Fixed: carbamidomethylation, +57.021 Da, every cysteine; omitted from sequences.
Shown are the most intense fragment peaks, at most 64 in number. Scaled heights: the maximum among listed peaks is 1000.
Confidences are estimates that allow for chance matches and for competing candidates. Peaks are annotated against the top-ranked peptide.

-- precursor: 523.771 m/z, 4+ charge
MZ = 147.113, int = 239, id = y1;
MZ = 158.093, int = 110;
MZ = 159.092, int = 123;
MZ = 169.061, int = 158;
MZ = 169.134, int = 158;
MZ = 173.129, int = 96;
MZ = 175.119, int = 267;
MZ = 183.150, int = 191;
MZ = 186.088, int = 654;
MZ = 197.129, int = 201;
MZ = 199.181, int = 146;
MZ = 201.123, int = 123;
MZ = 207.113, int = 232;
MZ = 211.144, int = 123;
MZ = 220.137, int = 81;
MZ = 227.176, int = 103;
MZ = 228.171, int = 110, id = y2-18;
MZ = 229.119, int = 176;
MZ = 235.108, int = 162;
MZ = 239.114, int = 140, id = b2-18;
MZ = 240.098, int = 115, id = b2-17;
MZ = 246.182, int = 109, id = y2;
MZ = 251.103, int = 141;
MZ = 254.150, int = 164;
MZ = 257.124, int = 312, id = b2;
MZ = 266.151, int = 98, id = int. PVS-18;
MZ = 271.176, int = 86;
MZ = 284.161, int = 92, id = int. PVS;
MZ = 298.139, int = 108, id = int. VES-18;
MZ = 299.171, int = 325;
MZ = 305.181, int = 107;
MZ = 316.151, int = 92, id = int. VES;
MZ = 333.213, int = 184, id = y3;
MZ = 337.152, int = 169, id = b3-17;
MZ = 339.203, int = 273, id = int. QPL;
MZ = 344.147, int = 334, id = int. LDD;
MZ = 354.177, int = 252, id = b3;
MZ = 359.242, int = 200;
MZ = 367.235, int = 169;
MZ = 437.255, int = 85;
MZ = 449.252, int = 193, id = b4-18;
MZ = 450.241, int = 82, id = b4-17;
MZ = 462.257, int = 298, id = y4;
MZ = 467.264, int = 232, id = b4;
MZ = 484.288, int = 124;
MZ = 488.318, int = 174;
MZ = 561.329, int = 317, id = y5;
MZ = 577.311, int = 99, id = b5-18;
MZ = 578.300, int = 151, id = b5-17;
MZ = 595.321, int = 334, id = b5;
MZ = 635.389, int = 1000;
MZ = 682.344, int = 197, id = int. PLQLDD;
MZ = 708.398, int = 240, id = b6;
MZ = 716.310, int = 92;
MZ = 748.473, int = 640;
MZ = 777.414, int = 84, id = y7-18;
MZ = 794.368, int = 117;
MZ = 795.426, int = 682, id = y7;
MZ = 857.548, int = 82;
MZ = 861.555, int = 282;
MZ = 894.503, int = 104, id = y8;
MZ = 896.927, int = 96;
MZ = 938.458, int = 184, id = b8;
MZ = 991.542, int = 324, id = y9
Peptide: QQPLQLDDYPVSFVESVK
Probability: 0.99
PTMs: none
Theoretical neutral mass: 2091.0524 Da
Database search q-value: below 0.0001
Measured neutral mass: 2091.055 Da
Order taken from the database: S12-F13

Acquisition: The enzyme used for digestion was trypsin. Fragmentation = HCD.